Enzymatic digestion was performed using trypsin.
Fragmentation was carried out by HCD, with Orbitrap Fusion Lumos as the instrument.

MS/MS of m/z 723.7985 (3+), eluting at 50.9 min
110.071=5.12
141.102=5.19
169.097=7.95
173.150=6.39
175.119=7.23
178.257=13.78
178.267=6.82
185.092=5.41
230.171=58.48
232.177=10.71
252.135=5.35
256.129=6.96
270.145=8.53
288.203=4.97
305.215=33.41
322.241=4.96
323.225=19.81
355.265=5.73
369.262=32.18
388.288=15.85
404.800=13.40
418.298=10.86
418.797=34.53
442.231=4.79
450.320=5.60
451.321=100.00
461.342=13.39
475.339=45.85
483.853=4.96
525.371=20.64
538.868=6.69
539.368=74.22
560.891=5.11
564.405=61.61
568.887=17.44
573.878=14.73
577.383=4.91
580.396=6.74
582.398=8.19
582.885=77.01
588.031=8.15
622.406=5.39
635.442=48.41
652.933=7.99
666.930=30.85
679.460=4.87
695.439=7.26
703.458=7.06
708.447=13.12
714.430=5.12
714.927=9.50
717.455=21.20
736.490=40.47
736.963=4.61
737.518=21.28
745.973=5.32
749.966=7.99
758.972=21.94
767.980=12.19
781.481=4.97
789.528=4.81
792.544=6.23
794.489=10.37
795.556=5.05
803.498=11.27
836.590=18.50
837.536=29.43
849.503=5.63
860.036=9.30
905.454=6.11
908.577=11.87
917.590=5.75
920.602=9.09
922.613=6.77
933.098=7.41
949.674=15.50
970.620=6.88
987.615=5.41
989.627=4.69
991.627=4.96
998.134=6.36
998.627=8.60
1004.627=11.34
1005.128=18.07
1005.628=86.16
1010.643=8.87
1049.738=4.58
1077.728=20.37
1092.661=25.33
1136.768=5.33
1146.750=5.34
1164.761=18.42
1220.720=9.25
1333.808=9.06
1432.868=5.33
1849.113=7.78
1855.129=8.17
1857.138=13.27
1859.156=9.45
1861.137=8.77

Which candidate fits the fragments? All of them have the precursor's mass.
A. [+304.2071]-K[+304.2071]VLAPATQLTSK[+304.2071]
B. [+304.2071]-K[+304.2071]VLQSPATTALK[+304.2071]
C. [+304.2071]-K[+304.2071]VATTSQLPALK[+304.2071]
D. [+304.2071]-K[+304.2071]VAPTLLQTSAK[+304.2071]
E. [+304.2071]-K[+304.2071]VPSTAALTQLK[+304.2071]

Answer: B, [+304.2071]-K[+304.2071]VLQSPATTALK[+304.2071]. The matched b and y ions number 11 for A, 26 for B, 12 for C, 8 for D and 10 for E.

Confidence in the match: 99%
Assignments: 141.10 -> internal PA-CO, 169.10 -> internal PA, 185.09 -> internal SP, 252.14 -> internal PAT-H2O, 256.13 -> internal SPA, 270.15 -> internal PAT, 305.22 -> tag ion, 369.26 -> b1^2+, 418.80 -> b2^2+, 442.23 -> internal PATTA, 451.32 -> y1, 475.34 -> b3^2+, 539.37 -> b4^2+, 564.41 -> y2, 573.88 -> b5-H2O^2+, 582.89 -> b5^2+, 622.41 -> b6-H2O^2+, 635.44 -> y3, 666.93 -> b7^2+, 708.45 -> b8-H2O^2+, 717.46 -> b8^2+, 736.49 -> y4, 737.52 -> b1, 758.97 -> b9-H2O^2+, 767.98 -> b9^2+, 794.49 -> b10-H2O^2+, 803.50 -> b10^2+, 836.59 -> b2, 837.54 -> y5, 860.04 -> b11^2+, 908.58 -> y6, 949.67 -> b3, 987.62 -> y7-H2O, 1005.63 -> y7, 1049.74 -> a4, 1077.73 -> b4, 1092.66 -> y8, 1136.77 -> a5, 1146.75 -> b5-H2O, 1164.76 -> b5, 1220.72 -> y9, 1333.81 -> y10, 1432.87 -> y11